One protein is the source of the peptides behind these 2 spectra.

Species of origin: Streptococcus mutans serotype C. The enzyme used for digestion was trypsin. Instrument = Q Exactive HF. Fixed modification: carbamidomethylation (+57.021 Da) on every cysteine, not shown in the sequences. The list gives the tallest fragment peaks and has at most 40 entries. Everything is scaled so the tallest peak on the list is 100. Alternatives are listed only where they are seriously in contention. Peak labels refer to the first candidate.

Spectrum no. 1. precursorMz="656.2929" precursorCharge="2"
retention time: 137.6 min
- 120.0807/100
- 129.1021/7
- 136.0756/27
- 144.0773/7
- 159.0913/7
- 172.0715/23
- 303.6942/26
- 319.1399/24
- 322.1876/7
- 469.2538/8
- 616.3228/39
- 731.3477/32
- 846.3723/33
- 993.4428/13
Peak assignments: 120.0807 is Imm-F, 144.0773 is a2, 172.0715 is b2, 319.1399 is b3, 322.1876 is y2, 469.2538 is y3, 616.3228 is y4, 731.3477 is y5, 846.3723 is y6, 993.4428 is y7
Proposed sequence: NGFFDN[+0.9840]FFRF (prob. 99%)

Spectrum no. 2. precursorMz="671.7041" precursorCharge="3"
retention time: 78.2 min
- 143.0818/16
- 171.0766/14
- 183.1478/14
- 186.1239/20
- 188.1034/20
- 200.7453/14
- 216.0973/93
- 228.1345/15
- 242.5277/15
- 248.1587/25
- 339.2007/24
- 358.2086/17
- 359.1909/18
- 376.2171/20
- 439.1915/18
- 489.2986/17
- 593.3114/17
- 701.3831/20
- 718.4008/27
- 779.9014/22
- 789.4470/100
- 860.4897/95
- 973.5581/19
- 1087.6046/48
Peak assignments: 143.0818 is internal-AA, 188.1034 is a2, 216.0973 is b2, 228.1345 is internal-LN, 248.1587 is y2, 339.2007 is internal-PLQ, 358.2086 is y3-H2O, 359.1909 is y3-NH3, 376.2171 is y3, 489.2986 is y4, 701.3831 is y6-NH3, 718.4008 is y6, 789.4470 is y7, 860.4897 is y8, 973.5581 is y9, 1087.6046 is y10
Proposed sequence: NTATSPLQLNLAAQTIQTK (prob. 99%)

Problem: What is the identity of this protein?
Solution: Glucosyltransferase-SI (gtfC, P13470).

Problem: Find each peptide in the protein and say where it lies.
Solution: NTATSPLQLNLAAQTIQTK (324-342), NGFFDNFFRF (1446-1455).

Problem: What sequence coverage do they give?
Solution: Together they cover 29 out of 1455 residues (2%).